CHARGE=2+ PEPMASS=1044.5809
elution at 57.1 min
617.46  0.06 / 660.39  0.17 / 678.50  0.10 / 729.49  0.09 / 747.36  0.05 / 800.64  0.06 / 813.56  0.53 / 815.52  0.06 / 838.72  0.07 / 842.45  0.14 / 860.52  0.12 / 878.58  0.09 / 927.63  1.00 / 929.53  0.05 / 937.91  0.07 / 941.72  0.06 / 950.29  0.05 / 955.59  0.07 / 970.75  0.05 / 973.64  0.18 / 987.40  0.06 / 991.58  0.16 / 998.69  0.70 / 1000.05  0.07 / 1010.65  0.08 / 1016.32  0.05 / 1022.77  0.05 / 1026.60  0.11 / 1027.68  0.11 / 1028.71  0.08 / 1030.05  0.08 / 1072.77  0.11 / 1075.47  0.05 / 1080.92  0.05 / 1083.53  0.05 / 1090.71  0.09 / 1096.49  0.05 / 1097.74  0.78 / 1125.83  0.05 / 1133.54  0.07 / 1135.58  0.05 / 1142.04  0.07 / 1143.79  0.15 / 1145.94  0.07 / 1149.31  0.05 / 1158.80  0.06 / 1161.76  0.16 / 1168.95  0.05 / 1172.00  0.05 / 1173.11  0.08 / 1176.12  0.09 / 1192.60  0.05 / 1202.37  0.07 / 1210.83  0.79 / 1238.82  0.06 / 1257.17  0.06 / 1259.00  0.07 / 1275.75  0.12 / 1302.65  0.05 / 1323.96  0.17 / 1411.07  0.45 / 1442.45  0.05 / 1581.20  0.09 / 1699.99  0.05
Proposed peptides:
* ESGFSGISIIVANPVDIITR	high
PTMs: none
Molecular formula: C93H154N24O30
Monoisotopic mass: 2087.1263 Da
Precursor error: +10.0 ppm
Bond coverage: 10 of 19
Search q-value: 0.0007
Species: Mesomycoplasma hyopneumoniae
Precursor neutral mass: 2087.147 Da
Peak annotations:
927.63: y8
1210.83: y11
1097.74: y10
998.69: y9
813.56: y7
1411.07: y13
973.64: b10-H2O
1323.96: y12
660.39: b7-H2O
991.58: b10
1161.76: b12
1143.79: b12-H2O
1275.75: b13
860.52: b9-H2O
1072.77: b11-H2O
678.50: b7
1090.71: b11
878.58: b9
1581.20: y15
617.46: y5
1699.99: b17
747.36: b8-H2O

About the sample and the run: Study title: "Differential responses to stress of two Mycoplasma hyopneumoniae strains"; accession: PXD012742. The study's record names Mesomycoplasma hyopneumoniae J and Mesomycoplasma hyopneumoniae 7448. The study compares proteome responses to heat and oxidative stress between a pathogenic (7448) and a non-pathogenic (J) strain of Mycoplasma hyopneumoniae. Cultures of each strain were grown under control or stress conditions, with biological replicates each analysed twice by LC-MS/MS. The sample: strain: 7448; treatment: control (no stress). The proteins were cleaved with trypsin. Precursors were fragmented using CID; instrument: LTQ Orbitrap Elite. Low-resolution MS/MS; allow 0.5 m/z on fragment masses.